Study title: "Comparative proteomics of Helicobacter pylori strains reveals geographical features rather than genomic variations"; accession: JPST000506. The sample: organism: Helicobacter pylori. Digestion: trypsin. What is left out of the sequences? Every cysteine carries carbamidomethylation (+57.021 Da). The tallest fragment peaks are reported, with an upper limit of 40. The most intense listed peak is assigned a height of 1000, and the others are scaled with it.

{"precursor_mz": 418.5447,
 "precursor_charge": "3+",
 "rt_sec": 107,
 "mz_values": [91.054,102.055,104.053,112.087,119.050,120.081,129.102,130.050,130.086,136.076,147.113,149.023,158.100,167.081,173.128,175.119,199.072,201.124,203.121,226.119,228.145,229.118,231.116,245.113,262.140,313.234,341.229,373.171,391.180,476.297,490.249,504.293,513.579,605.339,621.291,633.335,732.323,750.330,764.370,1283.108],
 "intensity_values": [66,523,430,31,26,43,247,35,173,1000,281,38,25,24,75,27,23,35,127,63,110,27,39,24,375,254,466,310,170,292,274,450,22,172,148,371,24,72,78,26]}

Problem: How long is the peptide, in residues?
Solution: Residue count: 10.

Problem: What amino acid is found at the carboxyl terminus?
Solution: Lysine [K].

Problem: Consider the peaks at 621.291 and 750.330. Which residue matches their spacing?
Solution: The interval measures 129.039 and matches glutamate (E), residue mass 129.043.

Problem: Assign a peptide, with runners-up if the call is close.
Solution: RALYEMVEDK
Est. probability: 0.99

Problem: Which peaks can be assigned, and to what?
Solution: 147.113 [y1]; 262.140 [y2]; 391.180 [y3]; 490.249 [y4]; 621.291 [y5]; 750.330 [y6]; 228.145 [b2]; 341.229 [b3]; 504.293 [b4]; 633.335 [b5]; 764.370 [b6]; 129.102 [y1-H2O]; 130.086 [y1-NH3]; 245.113 [y2-NH3]; 373.171 [y3-H2O]; 732.323 [y6-H2O]; 313.234 [a3]; 476.297 [a4]; 605.339 [a5]; 201.124 [int. VE-CO]; 203.121 [int. MV-CO]; 229.118 [int. VE]; 231.116 [int. MV]; 102.055 [Imm-E]; 104.053 [Imm-M]; 112.087 [Imm-R-NH3]; 136.076 [Imm-Y]